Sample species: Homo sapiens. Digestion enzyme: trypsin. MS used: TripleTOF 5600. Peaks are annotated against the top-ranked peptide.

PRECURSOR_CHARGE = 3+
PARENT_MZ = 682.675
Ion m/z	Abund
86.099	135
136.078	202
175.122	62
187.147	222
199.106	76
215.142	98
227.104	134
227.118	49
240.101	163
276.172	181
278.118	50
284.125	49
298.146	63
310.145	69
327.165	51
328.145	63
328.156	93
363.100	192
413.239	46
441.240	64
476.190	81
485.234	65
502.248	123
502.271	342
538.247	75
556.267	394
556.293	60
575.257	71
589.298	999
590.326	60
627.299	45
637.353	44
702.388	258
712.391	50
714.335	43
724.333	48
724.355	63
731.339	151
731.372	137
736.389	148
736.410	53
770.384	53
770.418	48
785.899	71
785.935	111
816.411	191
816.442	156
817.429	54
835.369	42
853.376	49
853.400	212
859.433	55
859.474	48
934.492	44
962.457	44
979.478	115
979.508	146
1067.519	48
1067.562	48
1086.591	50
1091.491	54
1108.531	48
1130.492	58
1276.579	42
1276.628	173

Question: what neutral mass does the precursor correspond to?
2045.003 Da, from (m/z − 1.00728) × 3.

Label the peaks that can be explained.
immonium L/I at 86.099, immonium Y at 136.078, y1 at 175.122, a2 at 187.147, b2 at 215.142, int PE at 227.104, y2 at 276.172, int YN at 278.118, int DPA at 284.125, int PET-H2O at 310.145, int PET at 328.156, b4 at 441.240, y4-NH3 at 485.234, y4 at 502.271, int PETLD at 556.267, y5 at 589.298, b6-H2O at 637.353, y6 at 702.388, b7 at 770.384, y7 at 816.411, y8-NH3 at 962.457, y8 at 979.478, b10 at 1067.519, y9-NH3 at 1091.491, y9 at 1108.531, y11 at 1276.628

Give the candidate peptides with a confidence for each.
TLPETLDPAEYNISPETR - confident

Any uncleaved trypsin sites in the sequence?
The peptide contains none.